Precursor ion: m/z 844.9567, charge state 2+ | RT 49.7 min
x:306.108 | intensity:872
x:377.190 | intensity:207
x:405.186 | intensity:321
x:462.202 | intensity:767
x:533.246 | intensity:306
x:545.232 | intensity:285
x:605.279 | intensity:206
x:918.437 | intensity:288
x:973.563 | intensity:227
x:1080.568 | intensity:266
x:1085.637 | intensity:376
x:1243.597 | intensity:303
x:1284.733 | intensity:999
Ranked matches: {"[Formyl]-YGGVGAAIEYAVLHLK": "about even, 40%"}
Precursor neutral mass: 1687.899 Da
Fragment annotation:
ion	m/z
b3	306.11
b5	462.20
y9	1085.64
y12	1284.73

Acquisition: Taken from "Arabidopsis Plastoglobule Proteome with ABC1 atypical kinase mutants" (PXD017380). Taxonomy: Arabidopsis thaliana. The study asks how loss of ABC1 atypical kinases changes the protein composition of chloroplast plastoglobules and thylakoids in Arabidopsis. Wild type and null mutants abc1k1, abc1k3 and abc1k6 were grown on soil, and plastoglobule and thylakoid proteins were separated on two gels (biological replicates). Each lane was cut into gel slices and analysed by label-free LC-MS/MS. Recorded for this sample: strain: Col-0; time: 2.5 weeks growth; medium: soil, 16 hour photoperiod. Digestion protease: trypsin. Which instrument? Q Exactive.